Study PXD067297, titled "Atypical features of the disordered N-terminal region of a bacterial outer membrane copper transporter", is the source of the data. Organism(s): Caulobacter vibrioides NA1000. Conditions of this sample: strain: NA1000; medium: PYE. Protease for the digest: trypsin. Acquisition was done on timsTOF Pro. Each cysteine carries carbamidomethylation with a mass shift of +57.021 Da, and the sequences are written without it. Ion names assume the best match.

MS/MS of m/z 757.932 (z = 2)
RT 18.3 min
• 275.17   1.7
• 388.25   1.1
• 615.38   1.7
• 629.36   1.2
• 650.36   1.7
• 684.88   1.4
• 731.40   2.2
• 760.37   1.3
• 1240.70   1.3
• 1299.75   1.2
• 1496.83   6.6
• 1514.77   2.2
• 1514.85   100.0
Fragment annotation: 275.17 = y2, 388.25 = y3, 615.38 = y6, 1299.75 = y12, 650.36 = y12 2+, 1240.70 = b12, 684.88 = b13 2+, 1514.85 = precursor
Call: SKADQEKLGVALQK
How sure: 90%
PTMs: none | Calculated mass: 1513.8464 Da | Matched intensity: 89% | Backbone bonds with an ion: 5 of 13 | Protein match: Elongation factor G (fusA, B8H414) | Position in protein: 417-430 | Protein's organism: Caulobacter vibrioides